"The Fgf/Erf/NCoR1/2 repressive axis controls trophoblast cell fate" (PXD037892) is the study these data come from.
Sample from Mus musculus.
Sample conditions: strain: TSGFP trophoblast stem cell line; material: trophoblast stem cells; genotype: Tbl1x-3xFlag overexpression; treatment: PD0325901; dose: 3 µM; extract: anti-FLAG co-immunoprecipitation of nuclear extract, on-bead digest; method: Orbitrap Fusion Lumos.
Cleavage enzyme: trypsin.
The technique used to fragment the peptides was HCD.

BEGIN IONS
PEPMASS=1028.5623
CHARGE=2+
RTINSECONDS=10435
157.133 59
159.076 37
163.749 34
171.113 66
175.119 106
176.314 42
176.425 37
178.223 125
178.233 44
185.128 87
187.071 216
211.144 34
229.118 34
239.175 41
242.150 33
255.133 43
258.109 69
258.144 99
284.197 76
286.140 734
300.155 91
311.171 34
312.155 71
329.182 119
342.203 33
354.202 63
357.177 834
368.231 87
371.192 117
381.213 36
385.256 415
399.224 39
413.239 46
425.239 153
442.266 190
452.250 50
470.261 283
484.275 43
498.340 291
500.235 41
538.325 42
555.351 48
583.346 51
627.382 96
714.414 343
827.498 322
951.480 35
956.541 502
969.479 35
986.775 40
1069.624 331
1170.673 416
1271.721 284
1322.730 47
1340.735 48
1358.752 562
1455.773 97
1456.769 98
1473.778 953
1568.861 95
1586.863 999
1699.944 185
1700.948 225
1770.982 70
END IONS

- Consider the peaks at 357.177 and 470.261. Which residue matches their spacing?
  Observed 113.084, residue mass 113.084, matched to leucine or isoleucine (L/I).

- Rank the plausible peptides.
  1) GEVAILDSTTIEISELPIR - near certain, 99%

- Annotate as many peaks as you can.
  157.13	AI-28 internal
159.08	a2
171.11	VA internal
175.12	y1
185.13	AI internal
187.07	b2
211.14	LP internal
229.12	EV internal
258.14	a3
284.20	VAI internal
286.14	b3
300.16	EVA internal
329.18	a4
342.20	ILD internal
357.18	b4
368.23	y3-17
385.26	y3
413.24	EVAI internal
442.27	a5
452.25	b5-18
470.26	b5
498.34	y4
555.35	a6
583.35	b6
627.38	y5
714.41	y6
827.50	y7
956.54	y8
969.48	b10-18
1069.62	y9
1170.67	y10
1271.72	y11
1340.74	y12-18
1358.75	y12
1455.77	y13-18
1456.77	y13-18 13C
1473.78	y13
1568.86	y14-18
1586.86	y14
1699.94	y15
1700.95	y15 13C
1770.98	y16

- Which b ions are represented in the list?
  b2, b3, b4, b5 and b6.

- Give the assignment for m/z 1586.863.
  Ion: y14. m/z: 1586.863. Corresponds to the last 14 residues (LDSTTIEISELPIR), charge 1+.

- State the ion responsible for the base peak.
  The peak at m/z 1586.863 belongs to y14, i.e. the last 14 residues (LDSTTIEISELPIR), charge 1+.

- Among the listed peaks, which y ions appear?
  y1, y3, y4, y5, y6, y7, y8, y9, y10, y11, y12, y13, y14, y15 and y16.